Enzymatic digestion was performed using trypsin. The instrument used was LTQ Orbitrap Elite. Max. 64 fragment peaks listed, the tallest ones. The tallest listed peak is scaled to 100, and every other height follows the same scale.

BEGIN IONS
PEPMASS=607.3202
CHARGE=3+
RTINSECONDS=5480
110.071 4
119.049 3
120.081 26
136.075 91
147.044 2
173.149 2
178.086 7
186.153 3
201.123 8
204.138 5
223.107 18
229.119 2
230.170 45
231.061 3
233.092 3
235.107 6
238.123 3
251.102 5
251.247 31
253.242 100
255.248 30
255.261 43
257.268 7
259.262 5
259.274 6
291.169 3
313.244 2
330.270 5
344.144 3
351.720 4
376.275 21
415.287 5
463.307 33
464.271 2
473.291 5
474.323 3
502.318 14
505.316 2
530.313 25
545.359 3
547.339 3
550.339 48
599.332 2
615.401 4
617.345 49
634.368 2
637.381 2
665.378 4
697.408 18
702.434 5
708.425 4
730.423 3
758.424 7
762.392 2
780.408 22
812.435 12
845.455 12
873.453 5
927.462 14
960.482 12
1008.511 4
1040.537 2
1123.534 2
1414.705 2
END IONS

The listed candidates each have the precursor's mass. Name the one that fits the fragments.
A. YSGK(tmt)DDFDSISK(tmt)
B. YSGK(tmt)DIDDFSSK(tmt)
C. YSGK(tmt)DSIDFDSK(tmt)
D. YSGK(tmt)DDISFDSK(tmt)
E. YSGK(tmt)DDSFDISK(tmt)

Best fit: B

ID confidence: 0.99
Interpreted peaks: 120.081 is immonium F, 136.075 is immonium Y, 223.107 is a2, 230.170 is tag ion, 233.092 is b2-H2O, 251.102 is b2, 344.144 is int DID, 376.275 is y1, 463.307 is y2, 502.318 is int SGK(tmt), 530.313 is int GK(tmt)D, 550.339 is y3, 617.345 is int SGK(tmt)D, 637.381 is a4, 665.378 is b4, 697.408 is y4, 762.392 is b5-H2O, 780.408 is b5, 812.435 is y5, 927.462 is y6, 1008.511 is b7, 1040.537 is y7, 1123.534 is b8